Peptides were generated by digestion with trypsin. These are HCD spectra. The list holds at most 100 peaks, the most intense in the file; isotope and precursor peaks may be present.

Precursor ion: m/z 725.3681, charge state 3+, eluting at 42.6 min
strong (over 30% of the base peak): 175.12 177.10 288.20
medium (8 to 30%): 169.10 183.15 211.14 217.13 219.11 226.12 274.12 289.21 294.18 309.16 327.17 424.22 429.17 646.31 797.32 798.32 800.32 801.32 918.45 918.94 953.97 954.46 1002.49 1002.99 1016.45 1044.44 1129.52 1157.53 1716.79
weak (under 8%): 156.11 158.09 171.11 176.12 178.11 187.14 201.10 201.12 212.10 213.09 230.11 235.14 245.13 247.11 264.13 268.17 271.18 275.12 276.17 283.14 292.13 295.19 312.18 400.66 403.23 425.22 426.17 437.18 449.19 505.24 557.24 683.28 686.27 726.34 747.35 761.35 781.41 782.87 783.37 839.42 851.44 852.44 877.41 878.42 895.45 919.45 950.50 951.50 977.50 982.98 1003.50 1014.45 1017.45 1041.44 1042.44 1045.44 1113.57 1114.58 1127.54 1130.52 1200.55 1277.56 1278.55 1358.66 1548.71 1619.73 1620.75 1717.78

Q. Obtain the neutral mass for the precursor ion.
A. The m/z less the proton mass (1.00728), all multiplied by 3, is 2173.082 Da.

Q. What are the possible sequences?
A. (+57.02)-LPAGTIAYLANRDDNEDLR
Certainty: 85%

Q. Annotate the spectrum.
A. 288.20 y2, 175.12 y1, 289.21 y2 iso1, 646.31 y5, 327.17 internal PAGT, 1002.49 y18 2+, 226.12 internal PAG, 953.97 y17 2+, 918.45 y16 2+, 954.46 y17 2+ iso1, 1002.99 y18 2+ iso1, 158.09 y1-NH3, 271.18 y2-NH3, 268.17 b2, 782.87 y13 2+, 171.11 b1, 1003.50 y18 2+ iso2, 783.37 y13 2+ iso1, 761.35 y6, 839.42 y14 2+, 747.35 y12 2+, 212.10 internal AGT-H2O, 1014.45 y8-H2O, 403.23 y3, 176.12 y1 iso1, 230.11 internal AGT

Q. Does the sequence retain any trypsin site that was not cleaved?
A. The number of missed sites is 1: after R12.

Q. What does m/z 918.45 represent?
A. m/z: 918.45 | Ion: y16 2+ | Description: the last 16 residues (GTIAYLANRDDNEDLR), charge 2+

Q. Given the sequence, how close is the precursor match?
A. Using the theoretical m/z of 725.3661, one obtains an error of +2.8 ppm.

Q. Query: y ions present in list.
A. y1, y2, y3, y5, y6, y12, y13, y14, y16, y17 and y18.